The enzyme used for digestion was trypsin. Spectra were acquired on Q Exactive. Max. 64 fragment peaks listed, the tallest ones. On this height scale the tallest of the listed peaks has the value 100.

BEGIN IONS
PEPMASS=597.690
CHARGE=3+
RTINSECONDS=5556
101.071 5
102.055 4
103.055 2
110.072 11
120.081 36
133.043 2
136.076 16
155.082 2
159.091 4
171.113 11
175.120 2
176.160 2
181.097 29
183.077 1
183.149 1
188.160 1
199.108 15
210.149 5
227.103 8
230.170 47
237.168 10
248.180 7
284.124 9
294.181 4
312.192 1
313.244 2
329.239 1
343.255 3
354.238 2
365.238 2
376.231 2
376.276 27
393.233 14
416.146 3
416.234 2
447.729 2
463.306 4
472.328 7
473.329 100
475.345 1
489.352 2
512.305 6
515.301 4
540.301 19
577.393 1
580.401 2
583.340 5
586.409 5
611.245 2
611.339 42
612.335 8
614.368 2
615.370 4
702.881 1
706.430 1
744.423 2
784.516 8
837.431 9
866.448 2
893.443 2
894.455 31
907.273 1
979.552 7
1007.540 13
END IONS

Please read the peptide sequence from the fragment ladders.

The 3+ precursor ion, m/z 597.690, has neutral mass 1790.048 Da.

y-ion ladder, read starting at the C-terminus, from H2O plus a proton (19.018):
y1 376.276: +357.258 = K(+229.16)
y2 473.329: +97.053 = P
y3 586.409: +113.080 = L/I
y5 784.516: +198.107 = a gap consistent with P + T
Going from the last y ion to the whole peptide (MH+): 1006.54 = a gap that this step does not resolve

b series, N-terminal end first, starting from the mass of a proton (1.007):
b1 393.233: +392.226 = Y with the terminal +229.16
b2 540.301: +147.068 = F
b3 611.339: +71.038 = A
b5 837.431: +226.092 = a gap consistent with E + P
b6 894.455: +57.024 = G
b7 1007.540: +113.085 = L/I

Partial sequence: [TMT6plex]-YFA[gap 226.092]GL[gap 198.107]LPK[TMT6plex]. Any L could be I.

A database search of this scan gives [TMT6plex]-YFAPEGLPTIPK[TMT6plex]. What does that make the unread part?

The gap of 226.092 is PE, calculated 226.095.
The gap of 198.107 is PT, calculated 198.100.
Calculated mass 1790.038 Da; observed 1790.048 Da.

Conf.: confident
Ions assigned:
102.055: imm. E
120.081: imm. F
136.076: imm. Y
171.113: int GL
181.097: int PT-18
199.108: int PT
227.103: int PE
230.170: tag ion
237.168: y2^2
284.124: int PEG
294.181: int LPT-18
312.192: int LPT
365.238: a1
376.276: y1
393.233: b1
473.329: y2
512.305: a2
540.301: b2
583.340: a3
586.409: y3
611.339: b3
784.516: y5
837.431: b5
894.455: b6
979.552: a7
1007.540: b7